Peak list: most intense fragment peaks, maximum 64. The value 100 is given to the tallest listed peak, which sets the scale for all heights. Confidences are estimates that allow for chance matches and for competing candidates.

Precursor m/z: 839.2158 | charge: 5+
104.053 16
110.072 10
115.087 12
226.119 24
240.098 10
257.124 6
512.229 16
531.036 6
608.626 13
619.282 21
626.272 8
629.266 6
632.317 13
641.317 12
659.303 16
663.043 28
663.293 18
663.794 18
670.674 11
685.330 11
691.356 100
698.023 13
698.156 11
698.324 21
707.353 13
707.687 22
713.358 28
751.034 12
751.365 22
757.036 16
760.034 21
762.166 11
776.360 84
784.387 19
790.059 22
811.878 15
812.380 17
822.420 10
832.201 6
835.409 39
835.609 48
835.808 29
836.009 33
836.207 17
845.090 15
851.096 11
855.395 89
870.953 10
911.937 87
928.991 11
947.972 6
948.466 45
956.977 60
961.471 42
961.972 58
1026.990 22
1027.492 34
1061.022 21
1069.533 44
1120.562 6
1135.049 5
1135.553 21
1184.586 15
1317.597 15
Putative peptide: AC(+57.02)LKRREEEKVSGVVGDPQMVLSAPHPGLSEAHNPAGHM isolated at M+1, 50%; AC(+57.02)LKRREEEKVSGVVGDPQ(+0.98)MVLSAPHPGLSEAHNPAGHM, 40%
Taxon: Homo sapiens; Measured neutral mass: 4191.043 Da (M+1 peak)
Explained peaks (first sequence):
104.053 16 M immonium
110.072 10 H immonium
115.087 12 n/a
226.119 24 PAG internal
240.098 10 n/a
257.124 6 n/a
512.229 16 y5
531.036 6 n/a
608.626 13 n/a
619.282 21 n/a
626.272 8 y6
629.266 6 n/a
632.317 13 n/a
641.317 12 y19^3+
659.303 16 y13^2+
663.043 28 n/a
663.293 18 n/a
663.794 18 n/a
670.674 11 n/a
685.330 11 n/a
691.356 100 n/a
698.023 13 n/a
698.156 11 n/a
698.324 21 n/a
707.353 13 n/a
707.687 22 n/a
713.358 28 n/a
751.034 12 n/a
751.365 22 n/a
757.036 16 n/a
760.034 21 y22^3+
762.166 11 n/a
776.360 84 y15^2+
784.387 19 n/a
790.059 22 n/a
811.878 15 y16^2+
812.380 17 y16^2+ iso1
822.420 10 n/a
832.201 6 n/a
835.409 39 precursor-H2O^5+
835.609 48 precursor-NH3^5+
835.808 29 precursor-NH3^5+ iso1
836.009 33 precursor-NH3^5+ iso2
836.207 17 precursor-NH3^5+ iso3
845.090 15 n/a
851.096 11 n/a
855.395 89 y17^2+
870.953 10 n/a
911.937 87 y18^2+
928.991 11 n/a
947.972 6 n/a
948.466 45 n/a
956.977 60 n/a
961.471 42 y19^2+
961.972 58 y19^2+ iso1
1026.990 22 y20^2+
1027.492 34 y20^2+ iso1
1061.022 21 n/a
1069.533 44 n/a
1120.562 6 n/a
1135.049 5 n/a
1135.553 21 n/a
1184.586 15 n/a
1317.597 15 y13

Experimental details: Biological source: Homo sapiens. Sample conditions: strain: U2OS; material: cells; extract: SUMO-modified peptides enriched; method: Q Exactive HF, fractionated; fraction: fraction 4. Method used for fragmentation: HCD.